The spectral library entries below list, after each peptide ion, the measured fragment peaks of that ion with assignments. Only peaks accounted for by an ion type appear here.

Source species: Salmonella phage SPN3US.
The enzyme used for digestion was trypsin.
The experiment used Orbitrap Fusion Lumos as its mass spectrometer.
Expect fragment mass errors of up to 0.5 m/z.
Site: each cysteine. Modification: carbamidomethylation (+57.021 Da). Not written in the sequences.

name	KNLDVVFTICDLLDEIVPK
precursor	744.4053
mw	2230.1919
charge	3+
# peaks
"120.2","514" (imm. F);
"129.1","227" (y1-18);
"147.1","238" (y1);
"226.2","183" (y2-18 or b2-17);
"244.2","1000" (y2);
"343.2","354" (y3);
"471.3","157" (b4);
"570.3","291" (b5);
"669.3","317" (b6);
"670.3","160" (b6 13C);
"700.3","280" (y6);
"813.3","274" (y7);
"816.4","220" (b7);
"899.3","184" (b8-18);
"917.4","311" (b8);
"918.4","180" (b8 13C);
"1030.4","160" (b9)
Confidence: confident

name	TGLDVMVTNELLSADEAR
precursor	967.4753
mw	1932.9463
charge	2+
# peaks
"159.1","117" (b2);
"175.1","116" (y1);
"357.2","102" (y3-18);
"375.3","113" (y3);
"387.1","187" (b4);
"458.2","149" (a5);
"468.3","96" (b5-18);
"486.2","1000" (b5);
"648.3","102" (y6);
"874.5","114" (y8);
"931.3","103" (b9);
"1218.5","123" (y11);
"1317.5","105" (y12)
Confidence: fairly confident